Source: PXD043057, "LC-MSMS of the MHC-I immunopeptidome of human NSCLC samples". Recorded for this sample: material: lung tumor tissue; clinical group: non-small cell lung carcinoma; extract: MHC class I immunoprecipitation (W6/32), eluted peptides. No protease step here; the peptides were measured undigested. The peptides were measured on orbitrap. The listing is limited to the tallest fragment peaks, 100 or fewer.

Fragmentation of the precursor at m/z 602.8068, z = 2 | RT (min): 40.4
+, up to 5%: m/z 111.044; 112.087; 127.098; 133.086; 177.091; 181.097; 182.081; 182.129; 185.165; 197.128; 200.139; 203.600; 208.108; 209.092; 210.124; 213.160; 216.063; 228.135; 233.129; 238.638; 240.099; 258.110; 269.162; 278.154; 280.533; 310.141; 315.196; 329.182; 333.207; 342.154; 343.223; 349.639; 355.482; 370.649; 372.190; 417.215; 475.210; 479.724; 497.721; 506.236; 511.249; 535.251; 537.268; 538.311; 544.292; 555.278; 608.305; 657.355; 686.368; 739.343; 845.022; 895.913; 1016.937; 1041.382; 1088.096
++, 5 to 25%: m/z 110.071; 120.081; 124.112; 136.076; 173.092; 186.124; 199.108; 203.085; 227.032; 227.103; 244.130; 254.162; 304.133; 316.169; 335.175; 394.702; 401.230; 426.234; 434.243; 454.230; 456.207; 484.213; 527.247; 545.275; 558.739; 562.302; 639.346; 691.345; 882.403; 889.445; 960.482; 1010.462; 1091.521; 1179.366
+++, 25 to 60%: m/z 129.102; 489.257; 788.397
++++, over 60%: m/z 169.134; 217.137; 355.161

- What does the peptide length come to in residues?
  Peptide length = 11 residues.

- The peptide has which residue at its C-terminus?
  M = methionine.

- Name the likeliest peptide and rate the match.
  IMATPEQVGKM
Confidence: 0.99

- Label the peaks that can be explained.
  - y2+, 278.15
- y3+, 335.18
- y4+, 434.24
- y5+, 562.30
- y6+, 691.35
- y7+, 788.40
- y7++, 394.70
- y8+, 889.45
- y9+, 960.48
- y10+, 1091.52
- b3+, 316.17
- b4+, 417.22
- y5-NH3+, 545.28
- a2+, 217.14
- internal MAT, 304.13
- internal PEQ, 355.16
- internal PEQV, 454.23
- internal TPEQ, 456.21
- internal PEQVG, 511.25
- internal PEQVGK, 639.35

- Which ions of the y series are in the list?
  y2, y3, y4, y5, y6, y7, y8, y9 and y10.

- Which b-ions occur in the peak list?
  b3 and b4.